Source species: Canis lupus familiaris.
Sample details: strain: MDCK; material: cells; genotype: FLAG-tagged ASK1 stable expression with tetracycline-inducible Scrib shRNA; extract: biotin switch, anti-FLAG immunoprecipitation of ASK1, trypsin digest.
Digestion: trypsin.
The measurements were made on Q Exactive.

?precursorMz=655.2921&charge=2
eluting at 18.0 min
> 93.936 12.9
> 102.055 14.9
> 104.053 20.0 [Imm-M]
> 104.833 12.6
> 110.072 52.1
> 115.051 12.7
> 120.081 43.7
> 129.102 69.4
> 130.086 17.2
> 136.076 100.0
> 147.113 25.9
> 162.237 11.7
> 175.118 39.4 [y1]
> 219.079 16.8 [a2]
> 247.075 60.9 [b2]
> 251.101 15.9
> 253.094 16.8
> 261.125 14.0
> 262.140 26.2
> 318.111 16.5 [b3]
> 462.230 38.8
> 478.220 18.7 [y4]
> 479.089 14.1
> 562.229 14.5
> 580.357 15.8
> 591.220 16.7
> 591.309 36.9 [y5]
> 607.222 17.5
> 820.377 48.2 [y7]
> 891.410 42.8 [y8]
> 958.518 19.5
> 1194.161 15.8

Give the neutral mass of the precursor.
1308.570 Da, from (m/z − 1.00728) × 2.

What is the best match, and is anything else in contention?
MDATANDITSDR
P(correct): 90%

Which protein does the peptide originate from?
Protein disulfide-isomerase A4 (PDIA4, A0A8I3RYV6), residues 574 to 585.

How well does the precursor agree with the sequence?
The calculated m/z is 655.2881, so the error is +6.1 ppm.

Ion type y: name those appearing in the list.
y1, y4, y5, y7 and y8.